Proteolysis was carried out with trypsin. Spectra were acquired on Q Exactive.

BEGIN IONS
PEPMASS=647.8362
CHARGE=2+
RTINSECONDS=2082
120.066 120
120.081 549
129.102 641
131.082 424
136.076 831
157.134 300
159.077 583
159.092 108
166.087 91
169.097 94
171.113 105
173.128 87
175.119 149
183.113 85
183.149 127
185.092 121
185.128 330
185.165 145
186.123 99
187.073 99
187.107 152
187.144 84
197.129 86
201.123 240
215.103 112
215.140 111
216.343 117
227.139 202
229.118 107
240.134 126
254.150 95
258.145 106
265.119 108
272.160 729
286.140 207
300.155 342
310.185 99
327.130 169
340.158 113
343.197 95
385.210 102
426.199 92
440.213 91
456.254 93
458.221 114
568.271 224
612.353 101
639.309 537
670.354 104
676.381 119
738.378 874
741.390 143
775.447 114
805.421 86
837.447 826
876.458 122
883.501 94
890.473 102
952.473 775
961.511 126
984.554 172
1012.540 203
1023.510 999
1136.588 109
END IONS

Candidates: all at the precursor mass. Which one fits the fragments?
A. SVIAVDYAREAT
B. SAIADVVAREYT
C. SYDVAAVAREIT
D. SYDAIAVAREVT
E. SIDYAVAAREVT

B
Matching the b and y ions to the spectrum gives 2 for A, 14 for B, 1 for C, 1 for D and 2 for E.

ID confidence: 99%
Annotation: 120.066 (y1) | 131.082 (a2) | 136.076 (immonium Y) | 157.134 (internal-AI-28) | 159.077 (b2) | 171.113 (internal-VA) | 185.128 (internal-AI) | 187.073 (internal-AD) | 187.107 (internal-DV-28) | 215.103 (internal-DV) | 254.150 (b3-18) | 265.119 (y2-18) | 272.160 (b3) | 286.140 (internal-ADV) | 300.155 (internal-IAD) | 343.197 (b4) | 385.210 (internal-ADVV) | 440.213 (b5-18) | 456.254 (internal-VARE) | 458.221 (b5) | 568.271 (y4) | 639.309 (y5) | 738.378 (y6) | 837.447 (y7) | 883.501 (b9) | 952.473 (y8) | 984.554 (a10) | 1012.540 (b10) | 1023.510 (y9) | 1136.588 (y10)